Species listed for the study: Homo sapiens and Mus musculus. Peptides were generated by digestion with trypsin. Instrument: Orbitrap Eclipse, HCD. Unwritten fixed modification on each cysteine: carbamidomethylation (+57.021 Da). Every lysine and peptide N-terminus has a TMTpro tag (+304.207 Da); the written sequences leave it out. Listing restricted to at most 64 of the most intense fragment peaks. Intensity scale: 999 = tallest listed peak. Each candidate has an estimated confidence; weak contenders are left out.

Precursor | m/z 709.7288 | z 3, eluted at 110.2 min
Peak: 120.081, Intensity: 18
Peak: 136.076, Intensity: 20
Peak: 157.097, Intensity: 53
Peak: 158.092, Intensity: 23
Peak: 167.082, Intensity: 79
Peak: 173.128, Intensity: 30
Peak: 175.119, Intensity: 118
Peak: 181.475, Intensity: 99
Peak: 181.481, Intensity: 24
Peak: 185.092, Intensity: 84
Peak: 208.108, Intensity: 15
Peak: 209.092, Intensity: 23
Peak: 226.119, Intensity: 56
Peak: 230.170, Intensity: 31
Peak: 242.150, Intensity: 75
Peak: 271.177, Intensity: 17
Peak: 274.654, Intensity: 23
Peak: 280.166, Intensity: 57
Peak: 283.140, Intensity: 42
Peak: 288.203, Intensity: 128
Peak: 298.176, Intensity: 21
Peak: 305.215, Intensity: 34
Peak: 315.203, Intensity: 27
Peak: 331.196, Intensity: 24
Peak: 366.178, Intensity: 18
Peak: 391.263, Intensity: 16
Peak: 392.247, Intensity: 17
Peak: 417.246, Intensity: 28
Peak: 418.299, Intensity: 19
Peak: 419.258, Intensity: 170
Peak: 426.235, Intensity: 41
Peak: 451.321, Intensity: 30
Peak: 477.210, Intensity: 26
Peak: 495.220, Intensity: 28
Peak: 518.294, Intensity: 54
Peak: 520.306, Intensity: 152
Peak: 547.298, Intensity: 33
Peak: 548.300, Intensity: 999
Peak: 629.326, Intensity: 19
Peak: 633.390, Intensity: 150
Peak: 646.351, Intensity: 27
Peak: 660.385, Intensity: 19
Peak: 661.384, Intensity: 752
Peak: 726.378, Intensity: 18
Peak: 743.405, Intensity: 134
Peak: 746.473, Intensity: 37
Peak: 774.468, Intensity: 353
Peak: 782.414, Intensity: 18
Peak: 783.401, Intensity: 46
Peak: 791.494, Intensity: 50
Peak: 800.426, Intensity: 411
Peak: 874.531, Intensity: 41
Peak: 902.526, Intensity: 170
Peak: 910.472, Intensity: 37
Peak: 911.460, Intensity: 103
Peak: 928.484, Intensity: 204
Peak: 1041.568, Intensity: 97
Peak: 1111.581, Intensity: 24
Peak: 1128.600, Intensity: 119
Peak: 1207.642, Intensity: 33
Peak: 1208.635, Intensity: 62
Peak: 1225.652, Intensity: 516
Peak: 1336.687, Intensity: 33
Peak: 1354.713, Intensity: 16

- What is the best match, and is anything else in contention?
  NEILQPSLQGPQTELR [99%]

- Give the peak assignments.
  175.119: y1
288.203: y2
417.246: y3
518.294: y4
646.351: y5
743.405: y6
800.426: y7
928.484: y8
1041.568: y9
1128.600: y10
1225.652: y11
419.258: b1
548.300: b2
661.384: b3
774.468: b4
902.526: b5
158.092: y1-NH3
271.177: y2-NH3
629.326: y5-NH3
726.378: y6-NH3
782.414: y7-H2O
783.401: y7-NH3
910.472: y8-H2O
911.460: y8-NH3
1111.581: y10-NH3
1207.642: y11-H2O
1208.635: y11-NH3
1336.687: y12-NH3
391.263: a1
520.306: a2
633.390: a3
746.473: a4
874.531: a5
157.097: int PS-CO
167.082: int PS-H2O
185.092: int PS
226.119: int QP
242.150: int LQ
280.166: int PSL-H2O
283.140: int QGP
298.176: int PSL
426.235: int LQPS
305.215: cleaved tag

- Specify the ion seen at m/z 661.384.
  m/z 661.384 represents b3, namely the first 3 residues (NEI), charge 1+.